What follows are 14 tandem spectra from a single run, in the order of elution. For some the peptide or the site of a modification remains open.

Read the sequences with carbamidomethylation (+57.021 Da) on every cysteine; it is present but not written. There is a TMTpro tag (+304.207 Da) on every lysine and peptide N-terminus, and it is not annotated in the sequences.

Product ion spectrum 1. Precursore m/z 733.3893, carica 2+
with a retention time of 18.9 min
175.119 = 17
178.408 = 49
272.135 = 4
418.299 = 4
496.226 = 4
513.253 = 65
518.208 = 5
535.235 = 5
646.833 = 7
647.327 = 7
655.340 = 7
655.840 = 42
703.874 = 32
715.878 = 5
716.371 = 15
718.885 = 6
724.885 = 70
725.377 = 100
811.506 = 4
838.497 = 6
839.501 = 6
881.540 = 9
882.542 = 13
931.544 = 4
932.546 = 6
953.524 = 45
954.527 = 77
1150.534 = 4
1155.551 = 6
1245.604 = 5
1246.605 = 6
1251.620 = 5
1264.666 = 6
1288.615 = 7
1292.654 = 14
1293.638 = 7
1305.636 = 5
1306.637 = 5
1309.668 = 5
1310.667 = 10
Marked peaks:
- 175.119: y1+
- 272.135: y2-NH3+
- 418.299: b1+
- 513.253: y4+
- 838.497: b5+
- 839.501: b5+ isotope
- 953.524: b6+
Candidates, best first: {"LGVIEDHSNR, carrying a sodium ion in place of a proton (+21.982 Da) at an undetermined site": "90%"}

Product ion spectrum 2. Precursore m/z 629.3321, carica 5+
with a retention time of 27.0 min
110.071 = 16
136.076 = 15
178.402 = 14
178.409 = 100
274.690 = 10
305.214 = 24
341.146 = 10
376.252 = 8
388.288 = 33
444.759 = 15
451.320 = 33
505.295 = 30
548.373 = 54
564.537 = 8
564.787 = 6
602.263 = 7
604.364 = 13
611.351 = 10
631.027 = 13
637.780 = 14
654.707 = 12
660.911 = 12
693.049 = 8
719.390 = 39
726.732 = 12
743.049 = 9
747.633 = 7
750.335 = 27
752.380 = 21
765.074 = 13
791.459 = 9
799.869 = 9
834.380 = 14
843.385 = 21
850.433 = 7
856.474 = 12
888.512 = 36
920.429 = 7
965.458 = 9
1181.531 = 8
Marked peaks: no ion series assigned
Candidates, best first: no confident match

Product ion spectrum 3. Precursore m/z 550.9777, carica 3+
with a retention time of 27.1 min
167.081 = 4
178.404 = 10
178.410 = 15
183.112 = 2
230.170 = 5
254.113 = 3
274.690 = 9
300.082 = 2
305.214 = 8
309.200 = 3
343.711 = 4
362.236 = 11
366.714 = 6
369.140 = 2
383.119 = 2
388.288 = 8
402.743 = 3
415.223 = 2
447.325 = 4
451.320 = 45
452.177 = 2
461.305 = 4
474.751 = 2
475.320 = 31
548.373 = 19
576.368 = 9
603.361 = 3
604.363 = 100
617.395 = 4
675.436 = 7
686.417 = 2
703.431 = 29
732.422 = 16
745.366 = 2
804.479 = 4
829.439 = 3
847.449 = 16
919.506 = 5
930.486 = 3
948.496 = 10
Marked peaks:
- 167.081: int S[-18.0106]P
- 274.690: y2++
- 300.082: int DDS[-18.0106]
- 305.214: cleaved tag
- 309.200: y3++
- 362.236: b1+
- 366.714: y4++
- 415.223: y5-H2O++
- 447.325: a2+
- 451.320: y1+
- 474.751: y6++
- 475.320: b2+
- 548.373: y2+
- 576.368: a3+
- 604.363: b3+
- 617.395: y3+
- 675.436: a4+
- 703.431: b4+
- 732.422: y4+
- 804.479: b5+
- 829.439: y5-H2O+
- 847.449: y5+
- 919.506: b6+
- 930.486: y6-H2O+
- 948.496: y6+
Candidates, best first: {"GLEVTDDS[-18.0106]PK": "85%", "GLEVTDD[-18.0106]SPK": "5%"}
The fragments leave the site open.
Modified residues: dehydration on S8
Calculated mass: 1649.9121 Da
Matched intensity: 84%
Backbone bonds with an ion: 9 of 9
Organism: Homo sapiens
Stretches of unproven order: none

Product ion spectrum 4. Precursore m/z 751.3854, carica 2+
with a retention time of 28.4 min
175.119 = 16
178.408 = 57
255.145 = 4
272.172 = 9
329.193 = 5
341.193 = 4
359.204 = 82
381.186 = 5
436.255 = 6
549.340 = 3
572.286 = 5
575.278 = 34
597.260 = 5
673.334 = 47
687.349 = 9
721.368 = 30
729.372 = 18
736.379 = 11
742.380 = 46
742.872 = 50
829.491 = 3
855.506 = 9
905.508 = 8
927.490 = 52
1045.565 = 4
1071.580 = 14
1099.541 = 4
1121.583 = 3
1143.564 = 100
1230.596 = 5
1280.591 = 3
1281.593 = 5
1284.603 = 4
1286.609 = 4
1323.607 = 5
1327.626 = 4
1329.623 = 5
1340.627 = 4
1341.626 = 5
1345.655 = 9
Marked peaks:
- 175.119: y1+
- 255.145: y2-NH3+
- 272.172: y2+
- 341.193: y3-H2O+
- 359.204: y3+
- 436.255: b1+
- 549.340: b2+
- 575.278: y5+
- 742.380: p-H2O++
- 742.872: p-NH3++
- 927.490: b6+
- 1143.564: b8+
- 1230.596: b9+
Candidates, best first: {"MIAAVDTDSPR with a sodium ion in place of a proton (+21.982 Da); the site is not settled": "90%"}
Organism: Homo sapiens

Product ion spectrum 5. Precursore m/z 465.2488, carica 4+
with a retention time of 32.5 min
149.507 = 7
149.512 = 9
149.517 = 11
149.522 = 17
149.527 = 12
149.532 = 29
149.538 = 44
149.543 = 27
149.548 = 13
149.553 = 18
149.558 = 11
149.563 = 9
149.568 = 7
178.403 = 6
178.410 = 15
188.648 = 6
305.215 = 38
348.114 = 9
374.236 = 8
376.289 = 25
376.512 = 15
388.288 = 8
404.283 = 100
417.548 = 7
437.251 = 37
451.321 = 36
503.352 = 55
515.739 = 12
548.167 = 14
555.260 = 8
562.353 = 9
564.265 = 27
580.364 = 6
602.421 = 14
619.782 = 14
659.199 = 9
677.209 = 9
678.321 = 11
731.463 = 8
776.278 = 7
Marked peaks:
- 305.215: cleaved tag
- 376.289: a1+
- 404.283: b1+
- 451.321: y1+
- 503.352: b2+
- 515.739: y6++
- 548.167: int PPE[+37.9469]GE
- 555.260: y7-H2O++
- 562.353: y2-H2O+
- 564.265: y7++
- 580.364: y2+
- 602.421: b3+
- 619.782: y8-H2O++
- 677.209: int PPE[+37.9469]GEE
- 678.321: y9++
- 731.463: b4+
Candidates, best first: {"VVVEPPEGEEK plus a calcium ion in place of two protons (+37.947 Da), site not determined": "90%"}
Organism: Homo sapiens

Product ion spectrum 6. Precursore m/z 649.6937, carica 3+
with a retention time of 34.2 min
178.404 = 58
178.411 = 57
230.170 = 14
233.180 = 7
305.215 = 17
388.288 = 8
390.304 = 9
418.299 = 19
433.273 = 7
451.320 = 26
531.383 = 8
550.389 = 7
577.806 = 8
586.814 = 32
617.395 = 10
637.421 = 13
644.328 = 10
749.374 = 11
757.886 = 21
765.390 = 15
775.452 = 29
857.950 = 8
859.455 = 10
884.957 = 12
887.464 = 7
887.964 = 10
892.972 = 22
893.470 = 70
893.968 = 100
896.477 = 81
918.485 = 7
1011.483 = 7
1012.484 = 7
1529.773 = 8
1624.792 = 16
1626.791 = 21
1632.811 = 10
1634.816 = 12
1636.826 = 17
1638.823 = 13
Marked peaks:
- 305.215: cleaved tag
- 390.304: a1+
- 418.299: b1+
- 451.320: y1+
- 531.383: b2+
- 577.806: y7-H2O++
- 586.814: y7++
- 644.328: y8++
- 765.390: y10++
- 775.452: b4+
- 1529.773: y10+
Candidates, best first: {"IIEDQQESLNK and a sodium ion in place of a proton (+21.982 Da), position not fixed by the fragments": "90%"}
Organism: Homo sapiens

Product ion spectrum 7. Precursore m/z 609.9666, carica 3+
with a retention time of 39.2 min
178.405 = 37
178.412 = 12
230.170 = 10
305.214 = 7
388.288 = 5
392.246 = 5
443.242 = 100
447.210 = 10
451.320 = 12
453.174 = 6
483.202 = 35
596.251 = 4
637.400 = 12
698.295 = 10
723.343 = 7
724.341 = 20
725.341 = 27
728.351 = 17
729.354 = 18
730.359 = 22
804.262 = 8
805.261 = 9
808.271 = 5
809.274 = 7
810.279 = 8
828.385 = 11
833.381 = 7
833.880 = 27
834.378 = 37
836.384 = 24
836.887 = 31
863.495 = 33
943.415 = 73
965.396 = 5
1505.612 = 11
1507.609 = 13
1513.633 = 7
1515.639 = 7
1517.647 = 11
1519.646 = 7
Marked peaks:
- 305.214: cleaved tag
- 392.246: b1+
- 443.242: y4++
- 451.320: y1+
- 637.400: y2+
- 828.385: b4+
- 943.415: b5+
Candidates, best first: {"SCFEDPEWK + a sodium ion in place of a proton (+21.982 Da) (site open)": "90%"}
Organism: Homo sapiens

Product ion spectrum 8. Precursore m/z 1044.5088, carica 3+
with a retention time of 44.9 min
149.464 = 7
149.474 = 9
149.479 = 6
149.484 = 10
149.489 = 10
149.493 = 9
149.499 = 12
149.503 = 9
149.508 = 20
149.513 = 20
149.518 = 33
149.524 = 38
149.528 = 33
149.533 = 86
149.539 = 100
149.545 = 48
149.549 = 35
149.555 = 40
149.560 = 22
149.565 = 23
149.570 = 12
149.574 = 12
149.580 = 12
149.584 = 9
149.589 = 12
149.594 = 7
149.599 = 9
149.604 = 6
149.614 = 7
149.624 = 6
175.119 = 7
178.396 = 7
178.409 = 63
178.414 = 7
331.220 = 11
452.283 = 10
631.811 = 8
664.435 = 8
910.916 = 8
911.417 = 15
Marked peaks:
- 175.119: y1+
- 331.220: y2+
- 452.283: b1+
- 664.435: b3+
Candidates, best first: {"FLVTSATNGDVPCSDTTGIQEDADRR with an M+2 precursor": "50%"}

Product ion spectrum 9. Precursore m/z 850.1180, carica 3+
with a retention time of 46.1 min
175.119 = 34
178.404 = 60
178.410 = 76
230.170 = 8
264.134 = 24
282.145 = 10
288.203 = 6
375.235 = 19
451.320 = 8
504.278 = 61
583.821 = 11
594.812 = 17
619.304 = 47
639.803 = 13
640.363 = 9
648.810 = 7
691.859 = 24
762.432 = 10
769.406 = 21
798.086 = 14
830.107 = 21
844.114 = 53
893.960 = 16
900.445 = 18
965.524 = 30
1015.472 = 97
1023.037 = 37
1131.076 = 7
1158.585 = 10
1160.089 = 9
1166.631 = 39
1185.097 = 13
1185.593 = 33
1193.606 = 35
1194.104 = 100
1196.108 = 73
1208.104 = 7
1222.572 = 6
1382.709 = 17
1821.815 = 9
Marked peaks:
- 175.119: y1+
- 288.203: y2+
- 375.235: y3+
- 504.278: y4+
- 583.821: y7++
- 619.304: y5+
- 762.432: b4+
- 844.114: p-H2O+++
- 893.960: y12++
- 965.524: b11++
- 1023.037: b12++
- 1131.076: b14++
- 1166.631: y7+
- 1382.709: b9+
Candidates, best first: {"SIQEIQELDKDDESLR, carrying a sodium ion in place of a proton (+21.982 Da) at an undetermined site": "40%"}

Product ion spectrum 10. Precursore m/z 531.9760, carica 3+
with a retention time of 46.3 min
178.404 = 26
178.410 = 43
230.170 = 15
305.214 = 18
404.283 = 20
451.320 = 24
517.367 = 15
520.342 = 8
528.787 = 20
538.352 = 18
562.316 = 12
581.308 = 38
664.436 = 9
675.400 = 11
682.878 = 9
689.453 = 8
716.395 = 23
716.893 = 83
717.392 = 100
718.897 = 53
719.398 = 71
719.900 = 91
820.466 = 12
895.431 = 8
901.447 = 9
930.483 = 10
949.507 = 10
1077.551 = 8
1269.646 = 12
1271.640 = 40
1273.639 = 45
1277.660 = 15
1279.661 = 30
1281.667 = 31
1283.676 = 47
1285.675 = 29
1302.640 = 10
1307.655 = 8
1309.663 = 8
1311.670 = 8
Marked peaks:
- 305.214: cleaved tag
- 404.283: b1+
- 451.320: y1+
- 517.367: b2+
- 520.342: y2-H2O+
- 538.352: y2+
- 664.436: b3+
- 930.483: y6+
- 1077.551: y7+
Candidates, best first: {"VIFPTGDSK with a sodium ion in place of a proton (+21.982 Da) (unlocalised)": "40%"}

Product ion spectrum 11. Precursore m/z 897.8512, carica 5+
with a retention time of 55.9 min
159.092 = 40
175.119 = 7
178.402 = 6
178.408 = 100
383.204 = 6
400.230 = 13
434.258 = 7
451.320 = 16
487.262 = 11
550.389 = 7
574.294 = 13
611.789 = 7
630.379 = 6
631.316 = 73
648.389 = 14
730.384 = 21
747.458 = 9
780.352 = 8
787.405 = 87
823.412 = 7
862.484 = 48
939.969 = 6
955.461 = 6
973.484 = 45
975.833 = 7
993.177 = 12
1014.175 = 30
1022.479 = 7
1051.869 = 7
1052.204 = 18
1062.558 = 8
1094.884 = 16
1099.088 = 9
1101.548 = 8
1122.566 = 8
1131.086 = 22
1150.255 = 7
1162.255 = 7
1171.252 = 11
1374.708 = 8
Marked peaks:
- 159.092: immonium W
- 175.119: y1+
- 383.204: y3-NH3+
- 400.230: y3+
- 434.258: b1+
- 487.262: y4+
- 574.294: y5+
- 630.379: b3-H2O+
- 631.316: y6+
- 648.389: b3+
- 730.384: y7+
- 747.458: b4+
- 787.405: y8+
- 862.484: b5+
- 973.484: y9+
- 975.833: b24+++
- 1014.175: b25+++
- 1051.869: b26+++
- 1052.204: b26+++ isotope
- 1062.558: b17++
- 1094.884: b27+++
- 1101.548: y10+
- 1122.566: b18-NH3++
- 1131.086: b18++
- 1171.252: b29+++
- 1374.708: b11+
Candidates, best first: {"ELTVDPTAAGDVRPIM[+15.9949]HHPPNQIDDLETQWGVGSSPQR with an M+1 precursor": "80%", "ELTVDPTAAGDVRPIMH[+15.9949]HPPNQIDDLETQWGVGSSPQR with an M+1 precursor": "10%"}
The fragments leave the site open.
Organism: Homo sapiens

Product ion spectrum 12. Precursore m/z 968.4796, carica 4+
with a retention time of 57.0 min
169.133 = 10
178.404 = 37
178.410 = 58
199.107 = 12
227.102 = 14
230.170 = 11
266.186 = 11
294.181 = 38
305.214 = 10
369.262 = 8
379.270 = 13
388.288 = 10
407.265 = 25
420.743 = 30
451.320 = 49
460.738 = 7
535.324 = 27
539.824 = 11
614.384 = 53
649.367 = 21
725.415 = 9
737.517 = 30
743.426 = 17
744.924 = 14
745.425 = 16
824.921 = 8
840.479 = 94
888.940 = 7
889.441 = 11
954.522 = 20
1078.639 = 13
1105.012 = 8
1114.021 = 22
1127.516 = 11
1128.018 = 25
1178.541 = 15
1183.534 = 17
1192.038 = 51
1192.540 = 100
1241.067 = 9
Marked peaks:
- 199.107: int PE-CO
- 227.102: int PE
- 294.181: int PPV
- 305.214: cleaved tag
- 369.262: b1++
- 407.265: int PPVI
- 420.743: y4++
- 451.320: y1+
- 535.324: int PPVIQ
- 539.824: b4++
- 614.384: y2+
- 649.367: int PPVIQN
- 725.415: y3-H2O+
- 737.517: b1+
- 743.426: y3+
- 744.924: y10++
- 745.425: y10++ isotope
- 840.479: y4+
- 954.522: y5+
- 1078.639: b4+
- 1127.516: b13++
- 1128.018: b13++ isotope
- 1183.534: b14-NH3++
- 1192.038: b14++
- 1192.540: b14++ isotope
Candidates, best first: {"KPEDWDEEM[+15.9949]D[-18.0106]GEWEPPVIQNPEYK": "10%", "KPEDWD[-18.0106]EEM[+15.9949]DGEWEPPVIQNPEYK": "10%", "KPEDWDEEM[+15.9949]DGE[-18.0106]WEPPVIQNPEYK": "5%", "KPEDWDEE[-18.0106]M[+15.9949]DGEWEPPVIQNPEYK": "5%"}
The fragments leave the site open.

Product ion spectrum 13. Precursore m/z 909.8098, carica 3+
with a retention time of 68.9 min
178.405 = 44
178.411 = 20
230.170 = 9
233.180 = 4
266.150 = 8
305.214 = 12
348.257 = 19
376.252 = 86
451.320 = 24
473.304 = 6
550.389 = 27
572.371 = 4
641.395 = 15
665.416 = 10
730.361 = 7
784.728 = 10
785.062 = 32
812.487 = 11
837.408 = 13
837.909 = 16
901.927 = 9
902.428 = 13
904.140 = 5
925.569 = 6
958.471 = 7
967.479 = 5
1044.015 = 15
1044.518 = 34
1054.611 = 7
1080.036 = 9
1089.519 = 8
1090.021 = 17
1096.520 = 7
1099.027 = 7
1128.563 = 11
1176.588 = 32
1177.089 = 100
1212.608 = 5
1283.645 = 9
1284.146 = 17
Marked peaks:
- 266.150: int PPA
- 305.214: cleaved tag
- 348.257: a1+
- 376.252: b1+
- 451.320: y1+
- 473.304: b2+
- 550.389: y2+
- 641.395: b4+
- 665.416: y3+
- 730.361: y10-NH3++
- 784.728: y21+++
- 812.487: y4+
- 904.140: p-NH3+++
- 925.569: y5+
- 958.471: y16-NH3++
- 1044.015: y18++
- 1044.518: y18++ isotope
- 1054.611: y6+
- 1176.588: y21++
Candidates, best first: {"APPAPGPASGGSGEVDELFDVK with a sodium ion in place of a proton (+21.982 Da) (unlocalised)": "40%"}

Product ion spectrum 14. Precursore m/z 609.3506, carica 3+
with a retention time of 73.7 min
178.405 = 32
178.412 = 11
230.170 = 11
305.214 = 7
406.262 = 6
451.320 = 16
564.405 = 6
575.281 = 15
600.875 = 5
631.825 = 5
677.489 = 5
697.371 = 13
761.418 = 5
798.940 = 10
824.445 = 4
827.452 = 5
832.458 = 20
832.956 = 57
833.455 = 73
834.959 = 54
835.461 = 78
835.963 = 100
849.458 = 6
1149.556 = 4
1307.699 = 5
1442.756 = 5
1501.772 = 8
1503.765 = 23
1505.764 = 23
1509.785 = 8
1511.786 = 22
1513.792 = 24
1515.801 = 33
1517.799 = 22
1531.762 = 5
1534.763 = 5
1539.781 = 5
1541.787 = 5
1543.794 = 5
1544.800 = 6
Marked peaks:
- 305.214: cleaved tag
- 406.262: b1+
- 451.320: y1+
- 564.405: y2+
- 677.489: y3+
- 1149.556: b7+
- 1307.699: y8+
Candidates, best first: {"TLGCYVEILK, carrying a sodium ion in place of a proton (+21.982 Da) at an undetermined site": "40%"}

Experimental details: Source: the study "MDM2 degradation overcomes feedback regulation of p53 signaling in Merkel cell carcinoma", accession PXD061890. Organism(s): Homo sapiens. The sample was digested using trypsin. Data were collected with HCD fragmentation on Orbitrap Fusion Lumos.